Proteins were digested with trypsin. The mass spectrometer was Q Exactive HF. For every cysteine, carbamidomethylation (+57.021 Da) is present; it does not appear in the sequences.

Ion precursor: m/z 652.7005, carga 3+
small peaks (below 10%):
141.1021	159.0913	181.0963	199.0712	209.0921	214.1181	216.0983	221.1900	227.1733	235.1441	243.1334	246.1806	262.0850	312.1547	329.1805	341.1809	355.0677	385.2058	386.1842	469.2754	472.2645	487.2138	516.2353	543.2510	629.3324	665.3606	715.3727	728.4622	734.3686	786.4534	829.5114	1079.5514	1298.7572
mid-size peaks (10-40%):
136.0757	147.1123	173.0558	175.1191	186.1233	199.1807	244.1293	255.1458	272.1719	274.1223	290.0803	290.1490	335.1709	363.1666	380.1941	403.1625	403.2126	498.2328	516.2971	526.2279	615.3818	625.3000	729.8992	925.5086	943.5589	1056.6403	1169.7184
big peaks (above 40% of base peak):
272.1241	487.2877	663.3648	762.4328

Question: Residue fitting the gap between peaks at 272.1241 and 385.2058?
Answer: The difference is 113.0817, which corresponds to leucine or isoleucine (L/I), residue mass 113.0841.

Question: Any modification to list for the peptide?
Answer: None.

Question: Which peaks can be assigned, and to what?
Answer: {"147.11": "y1 +K", "246.18": "y2 +V", "487.29": "y5 +PGS", "615.38": "y6 +K", "728.46": "y7 +L", "829.51": "y8 +T", "943.56": "y9 +N", "1056.64": "y10 +I", "1169.72": "y11 +L", "1298.76": "y12 +E", "729.90": "y13^2 +C", "786.45": "y14^2 +L", "173.06": "b2 +DG", "272.12": "b3 +V", "385.21": "b4 +L", "469.28": "y5-H2O", "235.14": "y5-H2O^2", "244.13": "a3", "329.18": "INT internal", "341.18": "PGSV internal", "403.16": "LCE internal"}

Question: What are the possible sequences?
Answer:
- DGVLLCELINTLKPGSVK - high

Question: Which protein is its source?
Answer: Transgelin (DPMN_103316, A0A9D4H5V8), residues 63 to 80.